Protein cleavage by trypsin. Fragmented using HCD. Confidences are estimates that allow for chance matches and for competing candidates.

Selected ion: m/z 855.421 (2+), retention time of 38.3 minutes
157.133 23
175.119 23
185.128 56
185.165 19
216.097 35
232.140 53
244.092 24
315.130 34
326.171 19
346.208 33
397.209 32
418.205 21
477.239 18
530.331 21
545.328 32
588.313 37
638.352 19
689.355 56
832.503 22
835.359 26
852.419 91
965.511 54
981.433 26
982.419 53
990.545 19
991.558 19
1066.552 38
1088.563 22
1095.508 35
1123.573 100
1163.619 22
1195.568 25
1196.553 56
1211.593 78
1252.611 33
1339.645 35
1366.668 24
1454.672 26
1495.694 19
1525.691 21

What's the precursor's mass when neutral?
1708.827 Da, where the mass equals 2 times (m/z − 1.00728).

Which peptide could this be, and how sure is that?
- IAADSEGTLYTGLADGR [99%]

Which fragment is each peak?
{"157.133": "a2", "175.119": "y1", "185.128": "b2", "232.140": "y2", "244.092": "internal-ADG", "418.205": "y4", "588.313": "y6", "689.355": "y7", "852.419": "y8", "965.511": "y9", "1066.552": "y10", "1123.573": "y11", "1252.611": "y12", "1339.645": "y13", "1454.672": "y14"}

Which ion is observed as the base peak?
Peak at m/z 1123.573, assigned y11: the last 11 residues (GTLYTGLADGR), charge 1+.

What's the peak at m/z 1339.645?
The peak at m/z 1339.645 is the ion y13, which here means the last 13 residues (SEGTLYTGLADGR), charge 1+.

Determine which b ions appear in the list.
b2.

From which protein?
Adipocyte plasma membrane-associated protein (APMAP, A0A2B4RIF1), residues 79 to 95.